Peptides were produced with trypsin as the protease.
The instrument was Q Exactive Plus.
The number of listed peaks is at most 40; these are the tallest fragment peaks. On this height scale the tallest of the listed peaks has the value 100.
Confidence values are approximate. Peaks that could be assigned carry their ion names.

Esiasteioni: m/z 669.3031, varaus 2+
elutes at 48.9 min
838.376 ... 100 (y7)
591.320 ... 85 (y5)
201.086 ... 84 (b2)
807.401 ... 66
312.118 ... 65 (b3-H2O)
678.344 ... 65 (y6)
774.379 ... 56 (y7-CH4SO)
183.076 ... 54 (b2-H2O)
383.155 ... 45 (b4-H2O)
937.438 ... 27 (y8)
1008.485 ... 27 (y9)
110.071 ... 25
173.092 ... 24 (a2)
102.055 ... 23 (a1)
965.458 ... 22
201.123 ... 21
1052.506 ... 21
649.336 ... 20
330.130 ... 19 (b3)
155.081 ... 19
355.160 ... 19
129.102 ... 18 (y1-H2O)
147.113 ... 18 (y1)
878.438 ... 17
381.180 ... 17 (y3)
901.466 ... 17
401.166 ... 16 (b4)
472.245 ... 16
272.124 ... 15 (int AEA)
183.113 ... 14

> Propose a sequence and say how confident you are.
EAEAVC[+57.0215]SPIM[+15.9949]SK
Confidence in the match: 90%